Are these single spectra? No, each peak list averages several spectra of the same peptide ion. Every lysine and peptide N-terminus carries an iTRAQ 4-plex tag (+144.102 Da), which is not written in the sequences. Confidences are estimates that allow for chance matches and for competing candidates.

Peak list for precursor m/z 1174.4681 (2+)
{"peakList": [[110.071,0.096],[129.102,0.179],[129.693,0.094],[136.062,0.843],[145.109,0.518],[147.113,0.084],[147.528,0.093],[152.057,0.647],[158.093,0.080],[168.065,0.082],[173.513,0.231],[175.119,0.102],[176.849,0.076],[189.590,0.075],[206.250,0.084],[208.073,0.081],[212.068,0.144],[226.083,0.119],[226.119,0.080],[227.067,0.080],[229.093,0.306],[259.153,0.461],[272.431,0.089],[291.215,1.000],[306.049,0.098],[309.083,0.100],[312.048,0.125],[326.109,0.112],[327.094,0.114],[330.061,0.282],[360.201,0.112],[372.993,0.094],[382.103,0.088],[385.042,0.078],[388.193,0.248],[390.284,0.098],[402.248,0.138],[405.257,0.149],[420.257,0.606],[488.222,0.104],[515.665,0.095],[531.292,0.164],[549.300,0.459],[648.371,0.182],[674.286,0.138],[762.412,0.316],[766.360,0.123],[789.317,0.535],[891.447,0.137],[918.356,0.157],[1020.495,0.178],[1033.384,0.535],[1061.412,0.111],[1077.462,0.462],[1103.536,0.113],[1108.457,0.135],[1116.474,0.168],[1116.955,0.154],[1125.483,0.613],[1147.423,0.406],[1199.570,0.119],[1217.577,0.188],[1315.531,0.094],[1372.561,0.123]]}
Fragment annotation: 291.215 -> y1, 420.257 -> y2, 549.300 -> y3, 648.371 -> y4, 762.412 -> y5, 891.447 -> y6, 1020.495 -> y7, 259.153 -> b1, 388.193 -> b2, 674.286 -> b5, 789.317 -> b6, 918.356 -> b7, 1033.384 -> b8, 1147.423 -> b9, 402.248 -> y2-H2O, 531.292 -> y3-H2O, 1103.536 -> y8-H3PO4, 1217.577 -> y9-H3PO4, 360.201 -> a2, 1125.483 -> prec-H3PO4^2+, 145.109 -> whole tag
Proposed sequence: NEDGNDEDNT(+79.97)EENVEEK [99%]
Elemental formula: C83[13C]6H139N24[15N]2O46P
Calculated monoisotopic mass: 2346.9216 Da
Share of listed intensity explained: 52%
Cleavages seen: 14 of 16
Stretches of unproven order: D3-N5

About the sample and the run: This one is from Plasmodium falciparum. Which fragmentation method? HCD.